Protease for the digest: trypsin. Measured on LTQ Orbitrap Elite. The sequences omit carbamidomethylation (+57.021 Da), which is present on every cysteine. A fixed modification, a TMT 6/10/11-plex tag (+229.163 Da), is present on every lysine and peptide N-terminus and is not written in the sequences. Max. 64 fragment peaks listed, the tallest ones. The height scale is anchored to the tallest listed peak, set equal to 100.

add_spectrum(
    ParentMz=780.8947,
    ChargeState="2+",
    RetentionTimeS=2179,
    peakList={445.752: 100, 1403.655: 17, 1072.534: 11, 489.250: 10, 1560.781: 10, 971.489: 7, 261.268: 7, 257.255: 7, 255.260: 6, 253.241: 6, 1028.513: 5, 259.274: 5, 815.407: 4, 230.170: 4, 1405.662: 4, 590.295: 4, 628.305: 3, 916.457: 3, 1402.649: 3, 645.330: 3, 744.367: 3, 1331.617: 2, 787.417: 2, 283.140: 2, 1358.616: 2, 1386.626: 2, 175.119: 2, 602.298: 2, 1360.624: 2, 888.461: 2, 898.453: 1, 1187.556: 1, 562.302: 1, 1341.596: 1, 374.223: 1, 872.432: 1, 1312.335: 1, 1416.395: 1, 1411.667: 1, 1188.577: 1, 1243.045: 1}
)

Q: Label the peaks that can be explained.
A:
175.119  y1
645.330  y6
971.489  y10
1072.534  y11
1187.556  y12
374.223  b2
489.250  b3
590.295  b4
744.367  b6
815.407  b7
916.457  b8
628.305  y6-NH3
898.453  b8-H2O
562.302  a4
787.417  a7
888.461  a8
1560.781  parent
283.140  internal PGQ
230.170  whole tag

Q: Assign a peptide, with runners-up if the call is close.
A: GSDTPGATPGQSTR, 99%

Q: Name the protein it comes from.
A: Splicing factor 3B subunit 1 (MGAL_10B092349B, A0A8B6BL43), residues 237 to 250.

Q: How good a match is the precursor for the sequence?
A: The calculated value is m/z 780.8944, and the resulting error is +0.4 ppm.

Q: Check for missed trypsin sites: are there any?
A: Missed sites: 0.

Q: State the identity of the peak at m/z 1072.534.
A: The peak at m/z 1072.534 comes from y11, that is, the last 11 residues (TPGATPGQSTR), charge 1+.